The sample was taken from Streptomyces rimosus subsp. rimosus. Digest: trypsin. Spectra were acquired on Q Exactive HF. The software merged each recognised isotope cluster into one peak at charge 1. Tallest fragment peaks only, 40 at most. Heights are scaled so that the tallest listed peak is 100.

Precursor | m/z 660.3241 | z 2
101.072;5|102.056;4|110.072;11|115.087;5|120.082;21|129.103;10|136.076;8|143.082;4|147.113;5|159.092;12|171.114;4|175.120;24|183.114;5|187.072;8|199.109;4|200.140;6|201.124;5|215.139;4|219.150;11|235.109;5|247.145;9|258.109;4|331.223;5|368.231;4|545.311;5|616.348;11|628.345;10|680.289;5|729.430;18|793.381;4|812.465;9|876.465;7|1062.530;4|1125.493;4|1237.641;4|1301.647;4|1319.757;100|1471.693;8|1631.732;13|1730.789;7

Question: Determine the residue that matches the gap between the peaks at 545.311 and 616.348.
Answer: Measured gap 71.037 versus residue mass 71.037: a match to alanine (A).

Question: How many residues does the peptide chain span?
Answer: 11 residues long.

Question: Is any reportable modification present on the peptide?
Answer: Yes. To report: oxidation on M5.

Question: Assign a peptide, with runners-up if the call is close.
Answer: AADWM(+15.99)LAEQIR
Confidence: 0.99

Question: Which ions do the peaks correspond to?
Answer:
175.120  y1+
729.430  y6+
159.092  W immonium
616.348  y5+
812.465  y7-CH4SO+
876.465  y7+
545.311  y4+
101.072  Q immonium
115.087  a2+
143.082  b2+
258.109  b3+
102.056  E immonium

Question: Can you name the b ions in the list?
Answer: b2 and b3.